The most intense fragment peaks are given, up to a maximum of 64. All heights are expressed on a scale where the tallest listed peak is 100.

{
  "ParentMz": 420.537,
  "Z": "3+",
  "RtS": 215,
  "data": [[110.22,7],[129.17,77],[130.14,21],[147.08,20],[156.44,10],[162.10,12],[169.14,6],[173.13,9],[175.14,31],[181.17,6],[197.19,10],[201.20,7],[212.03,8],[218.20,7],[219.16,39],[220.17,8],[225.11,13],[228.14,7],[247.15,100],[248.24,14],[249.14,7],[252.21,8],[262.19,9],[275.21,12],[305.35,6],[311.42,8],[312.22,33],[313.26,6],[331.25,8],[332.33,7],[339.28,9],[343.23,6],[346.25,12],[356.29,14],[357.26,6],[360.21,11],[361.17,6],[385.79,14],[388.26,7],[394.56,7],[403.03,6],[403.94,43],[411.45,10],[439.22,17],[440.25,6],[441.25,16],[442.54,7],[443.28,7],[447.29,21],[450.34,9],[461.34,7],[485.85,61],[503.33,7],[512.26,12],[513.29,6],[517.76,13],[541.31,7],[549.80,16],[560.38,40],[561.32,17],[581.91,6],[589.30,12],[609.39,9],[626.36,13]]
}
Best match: KLNM(ox)MNAEHR
Certainty: moderate, 80%
Other possibilities: KLNMM(ox)NAEHR (very weak, 20%)
These differ only in where the modification sits.
Source protein: Probable Fe(2+)-trafficking protein (yggX, P0A8P4)
Position in protein: 54-63
Assignments (best match): H immonium at 110.22, y1 at 175.14, b4(2+) at 252.21, y2 at 312.22, b3-NH3 at 339.28, b3 at 356.29, y3 at 441.25, b4 at 503.33, y4 at 512.26, y5 at 626.36

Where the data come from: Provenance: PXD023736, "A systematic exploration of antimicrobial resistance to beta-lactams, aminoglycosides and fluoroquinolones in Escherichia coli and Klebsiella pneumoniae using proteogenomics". Species of origin: Escherichia coli. Digest: trypsin. Fragmentation by HCD; spectra measured on Orbitrap Fusion Lumos. MS2 resolution: low (0.5 m/z tolerance).